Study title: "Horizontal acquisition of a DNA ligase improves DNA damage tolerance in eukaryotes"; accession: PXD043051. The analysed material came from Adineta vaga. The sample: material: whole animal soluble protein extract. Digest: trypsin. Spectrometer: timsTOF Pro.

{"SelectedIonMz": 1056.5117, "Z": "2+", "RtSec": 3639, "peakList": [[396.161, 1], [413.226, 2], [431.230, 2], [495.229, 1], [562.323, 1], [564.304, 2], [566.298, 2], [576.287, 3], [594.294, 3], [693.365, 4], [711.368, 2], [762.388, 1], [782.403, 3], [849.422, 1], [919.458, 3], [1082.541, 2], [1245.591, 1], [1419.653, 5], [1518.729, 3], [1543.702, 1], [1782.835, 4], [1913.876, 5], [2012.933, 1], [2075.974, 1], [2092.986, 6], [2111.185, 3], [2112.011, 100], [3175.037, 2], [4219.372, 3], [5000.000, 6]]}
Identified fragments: MTY internal 396.161; b(4)-18 413.226; b(4) 431.230; VMTY internal 495.229; y(5) 564.304; a(5) 566.298; b(5)-18 576.287; b(5) 594.294; b(6) 693.365; y(6) 711.368; b(7)-18 762.388; y(7) 782.403; b(8)-18 849.422; y(8) 919.458; y(9) 1082.541; y(10) 1245.591; y(12) 1419.653; y(13) 1518.729; y(15) 1782.835; y(16) 1913.876; y(17) 2012.933; p 2112.011
Interpretation: VVMTYVSSYYHAFSTTQK
Reliability: almost certain
Mods: none | Elemental formula: C97H142N22O29S | Error: +2.6 ppm | Intensity explained: 87% | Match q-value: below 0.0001 | Measured neutral mass: 2111.009 Da